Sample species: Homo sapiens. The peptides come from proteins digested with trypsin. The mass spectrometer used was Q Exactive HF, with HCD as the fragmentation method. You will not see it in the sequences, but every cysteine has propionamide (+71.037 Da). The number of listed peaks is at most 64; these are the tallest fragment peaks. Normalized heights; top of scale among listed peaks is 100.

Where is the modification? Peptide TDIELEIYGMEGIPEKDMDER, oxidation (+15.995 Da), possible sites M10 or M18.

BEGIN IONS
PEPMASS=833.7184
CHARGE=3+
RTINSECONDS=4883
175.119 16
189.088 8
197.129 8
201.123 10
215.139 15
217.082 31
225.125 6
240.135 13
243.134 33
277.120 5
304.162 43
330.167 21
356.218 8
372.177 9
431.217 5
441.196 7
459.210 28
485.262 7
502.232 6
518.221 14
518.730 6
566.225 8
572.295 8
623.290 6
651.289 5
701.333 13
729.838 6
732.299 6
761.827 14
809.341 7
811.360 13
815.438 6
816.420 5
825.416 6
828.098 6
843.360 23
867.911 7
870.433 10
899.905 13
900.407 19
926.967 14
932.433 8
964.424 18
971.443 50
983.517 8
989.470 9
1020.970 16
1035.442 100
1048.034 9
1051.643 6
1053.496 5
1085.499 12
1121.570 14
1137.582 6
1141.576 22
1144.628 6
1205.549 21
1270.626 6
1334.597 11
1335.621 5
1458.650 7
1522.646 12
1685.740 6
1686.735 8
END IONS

It is M18, and not M10, that fits y8(2+) at 518.221, y8 at 1035.442 and y10 at 1205.549. M18 is the site: TDIELEIYGMEGIPEKDM(ox)DER.

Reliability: 0.99
Peak identities: 175.12: y1, 189.09: a2, 215.14: internal IE-CO, 217.08: b2, 225.13: internal IE-H2O, 243.13: internal IE, 304.16: y2, 330.17: b3, 356.22: internal IEL, 372.18: internal ELE, 431.22: a4, 441.20: b4-H2O, 459.21: b4, 485.26: internal IELE, 518.22: y8(2+), 566.23: y4, 572.30: b5, 701.33: b6, 761.83: y13(2+), 809.34: y6, 811.36: y14-CH4SO(2+), 843.36: y14(2+), 899.91: y15(2+), 900.41: y15(2+)+i, 964.42: y16(2+), 971.44: y8-CH4SO, 1020.97: y17(2+), 1035.44: y8, 1053.50: y18-CH4SO(2+), 1085.50: y18(2+), 1205.55: y10, 1334.60: y11, 1458.65: y13-CH4SO, 1522.65: y13, 1685.74: y14, 1686.74: y14+i